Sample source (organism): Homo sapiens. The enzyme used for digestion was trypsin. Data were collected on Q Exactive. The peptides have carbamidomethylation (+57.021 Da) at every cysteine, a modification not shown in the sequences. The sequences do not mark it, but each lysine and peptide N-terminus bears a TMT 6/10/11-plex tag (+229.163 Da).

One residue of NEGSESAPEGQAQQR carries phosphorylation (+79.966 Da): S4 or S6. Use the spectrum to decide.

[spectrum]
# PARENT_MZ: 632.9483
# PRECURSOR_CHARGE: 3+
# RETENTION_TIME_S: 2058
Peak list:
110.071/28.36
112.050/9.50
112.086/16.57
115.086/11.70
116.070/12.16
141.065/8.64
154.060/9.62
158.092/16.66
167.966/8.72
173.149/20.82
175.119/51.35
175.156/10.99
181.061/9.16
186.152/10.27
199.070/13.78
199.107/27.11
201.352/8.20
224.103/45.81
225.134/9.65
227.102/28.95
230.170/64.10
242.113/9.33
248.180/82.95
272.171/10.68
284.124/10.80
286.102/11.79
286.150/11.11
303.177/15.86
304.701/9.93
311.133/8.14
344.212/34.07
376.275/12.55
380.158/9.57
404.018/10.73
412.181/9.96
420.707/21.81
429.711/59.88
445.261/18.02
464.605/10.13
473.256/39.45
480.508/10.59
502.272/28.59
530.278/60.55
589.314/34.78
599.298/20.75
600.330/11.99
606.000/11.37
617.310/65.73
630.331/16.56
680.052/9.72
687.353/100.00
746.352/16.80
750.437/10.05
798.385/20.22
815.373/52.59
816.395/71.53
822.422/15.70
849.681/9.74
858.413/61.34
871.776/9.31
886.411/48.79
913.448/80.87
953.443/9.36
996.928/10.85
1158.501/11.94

The modification is assigned to S6: NEGSES(+79.97)APEGQAQQR. b4 at 617.310 and b5 at 746.352 can be explained by S6 but not by S4.

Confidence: secure, 99%
Peak annotations: 112.086 imm(R-NH3), 158.092 y1-NH3, 175.119 y1, 199.107 int(PE-CO), 227.102 int(PE), 230.170 intact tag, 284.124 int(PEG), 286.150 y2-NH3, 303.177 y2, 344.212 b1, 412.181 int(PEGQ), 445.261 a2, 473.256 b2, 502.272 y4, 530.278 b3, 589.314 a4, 599.298 b4-H2O, 617.310 b4, 630.331 y5, 687.353 y6, 746.352 b5, 798.385 y7-H2O, 815.373 b6-H3PO4, 816.395 y7, 886.411 b7-H3PO4, 913.448 y8